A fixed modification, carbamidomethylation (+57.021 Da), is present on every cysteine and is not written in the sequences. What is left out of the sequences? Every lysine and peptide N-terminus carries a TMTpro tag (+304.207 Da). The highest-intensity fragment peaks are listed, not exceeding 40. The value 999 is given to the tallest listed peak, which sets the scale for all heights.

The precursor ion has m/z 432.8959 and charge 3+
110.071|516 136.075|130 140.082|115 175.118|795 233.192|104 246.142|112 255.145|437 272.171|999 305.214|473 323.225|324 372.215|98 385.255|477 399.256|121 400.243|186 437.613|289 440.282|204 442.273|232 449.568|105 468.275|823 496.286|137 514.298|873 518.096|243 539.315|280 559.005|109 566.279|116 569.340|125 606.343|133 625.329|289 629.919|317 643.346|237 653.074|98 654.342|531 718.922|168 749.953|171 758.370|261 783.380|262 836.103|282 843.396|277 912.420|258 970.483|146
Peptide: YADEEIPR
Confidence: 99%
Other possibilities: none in contention
Modifications: only the fixed ones
Formula: C51[13C]7H90N12[15N]2O19
Precursor error: -1.8 ppm
Intensity explained: 63%
Backbone bonds with an ion: 7 of 7
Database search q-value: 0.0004
Protein match: Filamin-B (FLNB, O75369)
Position in protein: 1497-1504
Precursor neutral mass: 1295.666 Da
Order not fixed by the main ion series: none
Peak annotations: immonium Y (136.075); y1 (175.118); y2-NH3 (255.145); y2 (272.171); whole tag (305.214); y3 (385.255); a1 (440.282); b1 (468.275); y4-H2O (496.286); y4 (514.298); b2 (539.315); y5-H2O (625.329); y5 (643.346); b3 (654.342); y6 (758.370); b4 (783.380); b5 (912.420)

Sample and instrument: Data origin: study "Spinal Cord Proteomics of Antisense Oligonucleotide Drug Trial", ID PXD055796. Material from Homo sapiens was analysed. Sample details: run type: fraction series; material: spinal cord tissue; extract: high-pH reversed-phase peptide fraction; fraction: 28. The proteins underwent trypsin digestion. Which instrument and fragmentation? Orbitrap Astral and HCD.